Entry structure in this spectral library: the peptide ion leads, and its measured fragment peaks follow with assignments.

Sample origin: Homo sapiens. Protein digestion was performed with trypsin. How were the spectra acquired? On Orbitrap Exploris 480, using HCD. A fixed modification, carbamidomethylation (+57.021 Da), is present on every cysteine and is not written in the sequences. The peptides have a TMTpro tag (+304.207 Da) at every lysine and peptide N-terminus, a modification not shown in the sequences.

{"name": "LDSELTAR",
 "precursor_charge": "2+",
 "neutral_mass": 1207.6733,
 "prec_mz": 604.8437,
 "MZ": [110.071, 112.087, 114.066, 116.070, 117.064, 117.175, 158.092, 173.092, 175.119, 217.082, 229.129, 230.170, 246.156, 305.214, 330.179, 332.109, 347.203, 418.297, 460.287, 504.311, 533.325, 620.357, 632.336, 676.362, 721.404, 749.400, 774.363, 791.388, 862.486, 961.495, 963.528, 979.516, 1009.535, 1034.532, 1035.539, 1036.538, 1051.553, 1052.557, 1053.562, 1082.557],
 "i": [3.67, 6.15, 3.97, 5.04, 4.16, 3.61, 12.71, 4.70, 50.32, 3.41, 6.69, 11.88, 8.55, 5.79, 5.84, 4.16, 4.90, 5.68, 24.31, 4.45, 13.71, 6.29, 4.63, 70.15, 4.91, 31.13, 4.32, 6.74, 8.65, 3.90, 3.77, 7.93, 6.17, 7.02, 14.68, 31.48, 24.21, 39.78, 100.00, 5.16],
 "ion": ["", "immonium R-NH3", "", "", "", "", "y1-NH3+", "internal TA", "y1+", "internal SE", "y2-NH3+", "", "y2+", "cleaved tag", "y3-NH3+", "internal DSE", "y3+", "b1+", "y4+", "", "b2+", "b3+", "", "y6+", "a4+", "b4+", "y7-NH3+", "y7+", "b5+", "", "b6+", "", "", "", "", "", "", "", "", ""]}
How sure: 99%

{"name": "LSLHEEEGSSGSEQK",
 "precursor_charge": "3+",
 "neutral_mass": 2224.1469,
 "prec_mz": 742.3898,
 "MZ": [110.071, 152.057, 230.170, 241.082, 267.109, 305.214, 364.243, 378.240, 388.288, 390.304, 418.298, 428.764, 442.762, 451.320, 468.278, 487.320, 493.286, 505.330, 507.283, 548.373, 562.351, 571.804, 579.378, 590.420, 600.316, 600.403, 618.414, 634.826, 708.421, 727.479, 755.473, 792.443, 795.453, 852.474, 884.516, 939.507, 1026.539, 1083.561, 1326.897, 1328.903],
 "i": [100.00, 3.81, 17.68, 4.73, 5.53, 13.29, 6.68, 35.48, 7.77, 3.77, 11.98, 5.94, 33.12, 27.90, 3.54, 4.12, 6.75, 31.46, 25.77, 4.59, 6.52, 12.62, 13.59, 11.86, 10.21, 11.71, 68.68, 6.23, 7.82, 6.71, 12.84, 3.46, 7.25, 11.42, 5.74, 8.18, 4.15, 6.74, 5.63, 6.67],
 "ion": ["immonium H", "", "", "", "internal HE", "cleaved tag", "", "b4++", "", "a1+", "b1+", "", "b5++", "y1+", "", "b2-H2O+", "", "b2+", "b6++", "", "y2-NH3+", "b7++", "y2+", "a3+", "b8++", "b3-H2O+", "b3+", "b9-H2O++", "y3+", "a4+", "b4+", "", "y4+", "y5+", "b5+", "y6+", "y7+", "y8+", "", ""]}
How sure: 99%